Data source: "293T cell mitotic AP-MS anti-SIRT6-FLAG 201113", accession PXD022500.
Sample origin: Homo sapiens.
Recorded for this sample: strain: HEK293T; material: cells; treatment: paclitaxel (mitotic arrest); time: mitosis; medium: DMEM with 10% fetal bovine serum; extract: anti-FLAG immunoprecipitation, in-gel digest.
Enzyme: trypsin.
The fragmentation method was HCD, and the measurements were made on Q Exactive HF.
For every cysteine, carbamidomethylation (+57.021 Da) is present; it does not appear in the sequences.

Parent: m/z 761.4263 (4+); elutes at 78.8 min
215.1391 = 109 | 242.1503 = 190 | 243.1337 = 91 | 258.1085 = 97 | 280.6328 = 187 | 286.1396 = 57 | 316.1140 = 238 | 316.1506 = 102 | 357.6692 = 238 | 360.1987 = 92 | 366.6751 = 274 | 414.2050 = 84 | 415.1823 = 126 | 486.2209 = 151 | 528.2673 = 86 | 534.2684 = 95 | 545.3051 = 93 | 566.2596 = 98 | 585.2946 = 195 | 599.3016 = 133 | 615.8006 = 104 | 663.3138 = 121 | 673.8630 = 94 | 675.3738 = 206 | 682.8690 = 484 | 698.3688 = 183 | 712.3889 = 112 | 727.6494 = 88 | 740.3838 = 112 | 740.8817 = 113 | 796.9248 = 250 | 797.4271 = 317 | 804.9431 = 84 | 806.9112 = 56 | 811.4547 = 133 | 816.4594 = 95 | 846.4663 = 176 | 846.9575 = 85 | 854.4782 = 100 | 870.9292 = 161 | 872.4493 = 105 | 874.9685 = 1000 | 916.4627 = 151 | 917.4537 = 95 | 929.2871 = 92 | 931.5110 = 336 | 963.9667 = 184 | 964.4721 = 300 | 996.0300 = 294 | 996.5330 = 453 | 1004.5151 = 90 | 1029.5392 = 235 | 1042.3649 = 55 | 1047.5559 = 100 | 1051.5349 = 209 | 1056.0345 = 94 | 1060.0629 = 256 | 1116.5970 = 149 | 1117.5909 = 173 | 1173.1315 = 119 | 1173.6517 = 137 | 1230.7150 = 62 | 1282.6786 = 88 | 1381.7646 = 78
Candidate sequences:
#1 AVDEAVILLQEIGVLDQREYLTTLGQR (0.90)
Modifications: none; Mass error: +11.9 ppm; Share of listed intensity explained: 58%; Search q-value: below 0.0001; Protein match: ATP-dependent RNA helicase DHX30 (DHX30, Q7L2E3); Location: 847-873; Species: Homo sapiens; Order not fixed by the main ion series: A1-D3, Q17-L21, T22-L24, G25-R27
Annotated peaks: 215.1391 -> int(LT), 242.1503 -> int(LQ), 243.1337 -> int(EI), 258.1085 -> int(QE), 286.1396 -> b3+, 316.1140 -> int(DEA), 360.1987 -> y3+, 415.1823 -> b4+, 486.2209 -> b5+, 585.2946 -> b6+, 673.8630 -> y11-H2O++, 675.3738 -> y6+, 682.8690 -> y11++, 698.3688 -> b7+, 740.3838 -> y12++, 740.8817 -> y12++ iso1, 796.9248 -> y13++, 797.4271 -> y13++ iso1, 811.4547 -> b8+, 846.4663 -> y14++, 874.9685 -> y15++, 931.5110 -> y16++, 996.0300 -> y17++, 996.5330 -> y17++ iso1, 1051.5349 -> y18-NH3++, 1060.0629 -> y18++, 1116.5970 -> y19++, 1173.1315 -> y20++